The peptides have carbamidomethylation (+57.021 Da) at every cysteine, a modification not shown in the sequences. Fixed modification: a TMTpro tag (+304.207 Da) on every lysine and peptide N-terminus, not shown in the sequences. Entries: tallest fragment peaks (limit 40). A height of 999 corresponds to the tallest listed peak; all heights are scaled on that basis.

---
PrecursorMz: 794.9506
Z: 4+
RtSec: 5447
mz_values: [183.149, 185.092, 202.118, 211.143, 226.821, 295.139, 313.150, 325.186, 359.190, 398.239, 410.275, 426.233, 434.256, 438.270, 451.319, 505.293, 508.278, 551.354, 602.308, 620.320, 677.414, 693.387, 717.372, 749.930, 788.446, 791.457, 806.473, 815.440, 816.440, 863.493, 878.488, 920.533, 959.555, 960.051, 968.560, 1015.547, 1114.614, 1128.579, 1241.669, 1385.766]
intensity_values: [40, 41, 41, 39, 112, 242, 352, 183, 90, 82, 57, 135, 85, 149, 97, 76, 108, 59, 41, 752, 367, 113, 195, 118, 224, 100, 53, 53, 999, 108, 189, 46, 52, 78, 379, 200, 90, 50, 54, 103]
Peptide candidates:
1) EADPVPSQLPLNLIGTLVHSNPEK	0.99
Elemental formula: C130[13C]14H236N32[15N]4O43
Calculated monoisotopic mass: 3175.7738 Da
Precursor error: -0.2 ppm
Matched intensity: 94%
Bonds covered: 17 of 23
Protein match: General secretion pathway protein C (gspC, Q6MMM7)
Observed mass: 3175.773 Da
Explained peaks: y1+ +K at 451.319 | y3+ +PE at 677.414 | y4+ +N at 791.457 | y5+ +S at 878.488 | y6+ +H at 1015.547 | y6++ at 508.278 | y7+ +V at 1114.614 | y10+ +GTL at 1385.766 | y10++ at 693.387 | y11++ +I at 749.930 | y12++ +L at 806.473 | y13++ +N at 863.493 | y15++ +PL at 968.560 | b1+ +E at 434.256 | b2+ +A at 505.293 | b3+ +D at 620.320 | b4+ +P at 717.372 | b5+ +V at 816.440 | b8+ +PSQ at 1128.579 | b9+ +L at 1241.669 | y15-H2O++ at 959.555 | y15-NH3++ at 960.051 | b3-H2O+ at 602.308 | a5+ at 788.446 | int LP-CO at 183.149 | int PS at 185.092 | int LP at 211.143 | int PSQ-H2O at 295.139 | int PSQ at 313.150 | int PLN at 325.186 | int NLIG at 398.239 | int PSQL at 426.233 | int LPLN at 438.270 | int PLNLI at 551.354

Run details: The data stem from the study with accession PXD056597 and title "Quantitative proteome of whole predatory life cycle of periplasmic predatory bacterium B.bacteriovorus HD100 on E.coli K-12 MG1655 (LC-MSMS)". Organism of origin: Bdellovibrio bacteriovorus HD100. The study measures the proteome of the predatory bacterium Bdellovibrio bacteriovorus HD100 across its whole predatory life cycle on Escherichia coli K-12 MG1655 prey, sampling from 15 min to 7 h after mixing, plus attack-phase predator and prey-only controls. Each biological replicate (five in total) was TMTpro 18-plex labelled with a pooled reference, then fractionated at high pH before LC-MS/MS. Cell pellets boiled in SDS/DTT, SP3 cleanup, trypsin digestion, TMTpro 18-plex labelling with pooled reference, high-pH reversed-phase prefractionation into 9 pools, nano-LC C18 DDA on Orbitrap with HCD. Sample details: strain: HD100 and K-12 MG1655; material: cell pellet; genotype: wild type; medium: Ca/HEPES buffer. The peptides come from proteins digested with trypsin. Mass spectrometer used: Orbitrap Fusion Lumos.